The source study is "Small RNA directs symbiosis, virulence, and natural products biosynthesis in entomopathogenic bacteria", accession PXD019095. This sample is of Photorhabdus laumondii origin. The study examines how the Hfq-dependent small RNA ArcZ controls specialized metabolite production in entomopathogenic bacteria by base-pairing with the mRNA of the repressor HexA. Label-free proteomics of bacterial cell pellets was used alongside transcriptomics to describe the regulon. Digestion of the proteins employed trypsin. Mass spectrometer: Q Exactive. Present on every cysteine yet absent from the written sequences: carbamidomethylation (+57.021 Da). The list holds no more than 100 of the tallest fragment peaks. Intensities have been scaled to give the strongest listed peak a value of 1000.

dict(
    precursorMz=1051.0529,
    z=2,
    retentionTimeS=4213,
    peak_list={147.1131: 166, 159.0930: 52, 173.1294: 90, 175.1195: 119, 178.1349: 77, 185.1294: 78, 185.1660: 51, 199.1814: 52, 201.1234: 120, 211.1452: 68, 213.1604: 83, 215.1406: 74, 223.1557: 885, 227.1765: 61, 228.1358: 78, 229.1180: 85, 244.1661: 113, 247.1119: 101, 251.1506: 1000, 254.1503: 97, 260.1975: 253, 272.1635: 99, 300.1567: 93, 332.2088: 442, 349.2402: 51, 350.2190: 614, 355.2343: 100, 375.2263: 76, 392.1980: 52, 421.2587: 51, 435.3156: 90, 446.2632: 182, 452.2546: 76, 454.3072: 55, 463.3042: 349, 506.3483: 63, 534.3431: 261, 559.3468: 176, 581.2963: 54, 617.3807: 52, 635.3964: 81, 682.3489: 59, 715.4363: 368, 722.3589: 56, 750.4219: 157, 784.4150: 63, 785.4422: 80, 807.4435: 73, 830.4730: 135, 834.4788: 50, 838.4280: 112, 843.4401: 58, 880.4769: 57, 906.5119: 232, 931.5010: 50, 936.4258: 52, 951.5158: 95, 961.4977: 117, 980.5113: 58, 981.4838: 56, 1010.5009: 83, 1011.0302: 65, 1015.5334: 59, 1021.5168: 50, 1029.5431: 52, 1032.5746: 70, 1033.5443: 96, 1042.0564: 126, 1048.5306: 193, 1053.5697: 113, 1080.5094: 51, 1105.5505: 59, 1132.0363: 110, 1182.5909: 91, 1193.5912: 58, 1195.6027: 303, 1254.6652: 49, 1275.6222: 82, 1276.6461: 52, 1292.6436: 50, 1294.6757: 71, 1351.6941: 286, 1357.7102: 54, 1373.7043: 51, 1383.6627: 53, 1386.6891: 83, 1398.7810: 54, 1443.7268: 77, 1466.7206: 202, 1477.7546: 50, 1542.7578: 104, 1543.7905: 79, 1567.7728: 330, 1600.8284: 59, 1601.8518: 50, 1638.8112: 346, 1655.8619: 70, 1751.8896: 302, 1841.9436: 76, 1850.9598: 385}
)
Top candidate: HIVIATDGVFSMDGVIADLK
Confidence in the match: secure, 99%
Calculated monoisotopic mass: 2100.0925 Da
Precursor error: -0.6 ppm
Share of listed intensity explained: 71%
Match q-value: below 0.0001
Protein: 2-amino-3-ketobutyrate coenzyme A ligase (kbl, A0A6L9JRC1)
Residues: 175-194
Measured neutral mass: 2100.091 Da
Order taken from the database: H1-I2
Labelled peaks:
y1+ 147.1131
int. IA 185.1294
int. IV-CO 185.1660
int. DL-CO 201.1234
int. IV 213.1604
a2+ 223.1557
int. DL 229.1180
b2+ 251.1506
y2+ 260.1975
int. IAD 300.1567
b3-H2O+ 332.2088
b3+ 350.2190
y3+ 375.2263
a4+ 435.3156
y4+ 446.2632
b4+ 463.3042
a5+ 506.3483
b5+ 534.3431
y5+ 559.3468
b6-H2O+ 617.3807
b6+ 635.3964
y7+ 715.4363
b14++ 722.3589
b7+ 750.4219
b8+ 807.4435
y8+ 830.4730
b9+ 906.5119
y9+ 961.4977
precursor-H2O++ 1042.0564
y10+ 1048.5306
b10+ 1053.5697
y11+ 1195.6027
y12-H2O+ 1276.6461
y12+ 1294.6757
y13+ 1351.6941
b13+ 1386.6891
b14+ 1443.7268
y14+ 1466.7206
b15+ 1542.7578
y15+ 1567.7728
y16+ 1638.8112
b16+ 1655.8619
y17+ 1751.8896
b18+ 1841.9436
y18+ 1850.9598